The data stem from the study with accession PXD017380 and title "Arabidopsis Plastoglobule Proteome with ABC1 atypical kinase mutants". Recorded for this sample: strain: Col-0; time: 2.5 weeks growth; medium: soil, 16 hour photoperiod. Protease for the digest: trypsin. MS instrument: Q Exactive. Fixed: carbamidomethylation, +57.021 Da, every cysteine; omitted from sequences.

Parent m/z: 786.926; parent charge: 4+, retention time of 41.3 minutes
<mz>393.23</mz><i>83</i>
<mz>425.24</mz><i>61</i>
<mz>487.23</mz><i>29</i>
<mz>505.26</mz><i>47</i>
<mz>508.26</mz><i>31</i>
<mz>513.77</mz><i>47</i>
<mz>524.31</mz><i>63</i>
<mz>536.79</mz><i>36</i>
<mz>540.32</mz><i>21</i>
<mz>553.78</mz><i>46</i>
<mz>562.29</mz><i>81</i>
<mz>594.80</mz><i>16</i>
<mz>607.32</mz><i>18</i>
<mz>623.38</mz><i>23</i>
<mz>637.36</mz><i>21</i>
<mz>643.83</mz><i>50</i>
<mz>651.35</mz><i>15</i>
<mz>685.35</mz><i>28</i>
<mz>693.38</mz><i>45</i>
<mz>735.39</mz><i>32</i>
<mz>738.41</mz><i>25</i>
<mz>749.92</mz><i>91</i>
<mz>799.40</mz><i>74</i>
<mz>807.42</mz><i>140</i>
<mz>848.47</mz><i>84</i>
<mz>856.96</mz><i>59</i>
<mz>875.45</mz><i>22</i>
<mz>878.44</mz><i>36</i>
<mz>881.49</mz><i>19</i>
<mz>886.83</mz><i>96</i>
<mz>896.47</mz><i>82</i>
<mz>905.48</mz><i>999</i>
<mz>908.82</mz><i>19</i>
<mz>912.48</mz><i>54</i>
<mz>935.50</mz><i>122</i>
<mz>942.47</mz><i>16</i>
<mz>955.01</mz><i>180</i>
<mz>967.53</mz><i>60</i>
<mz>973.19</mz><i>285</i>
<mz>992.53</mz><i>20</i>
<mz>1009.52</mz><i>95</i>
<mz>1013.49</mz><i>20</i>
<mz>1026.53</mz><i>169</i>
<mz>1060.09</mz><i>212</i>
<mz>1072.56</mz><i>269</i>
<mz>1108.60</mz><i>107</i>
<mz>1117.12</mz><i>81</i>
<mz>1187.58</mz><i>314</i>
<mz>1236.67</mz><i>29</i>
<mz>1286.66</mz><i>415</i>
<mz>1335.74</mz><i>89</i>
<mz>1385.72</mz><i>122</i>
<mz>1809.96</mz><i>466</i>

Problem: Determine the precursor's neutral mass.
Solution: 3143.675 Da, calculated as (m/z − 1.00728) × 4.

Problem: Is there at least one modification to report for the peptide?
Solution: No, nothing to report.

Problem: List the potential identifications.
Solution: NLGSDPSKINPLVPVDLVVDHSIQVDFAR, probability 99%

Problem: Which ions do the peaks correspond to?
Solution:
393.23 y3+
425.24 int. PVDL
487.23 b5+
505.26 b10-NH3++
508.26 y4+
513.77 b10++
524.31 int. PVDLV
536.79 y9++
540.32 int. PSKIN
553.78 b11-NH3++
562.29 b11++
607.32 y5+
623.38 int. PVDLVV
643.83 y11++
693.38 y12++
735.39 y6+
749.92 y13++
799.40 b8+
807.42 y14++
848.47 y7+
856.96 y15++
886.83 y24+++
896.47 y16-H2O++
905.48 y16++
912.48 b9+
935.50 y8+
955.01 y17++
973.19 y27+++
1026.53 b10+
1060.09 y19++
1072.56 y9+
1108.60 y20-NH3++
1117.12 y20++
1187.58 y10+
1236.67 b12+
1286.66 y11+
1335.74 b13+
1385.72 y12+
1809.96 y16+

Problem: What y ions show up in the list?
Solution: y3, y4, y5, y6, y7, y8, y9, y10, y11, y12, y13, y14, y15, y16, y17, y19, y20, y24 and y27.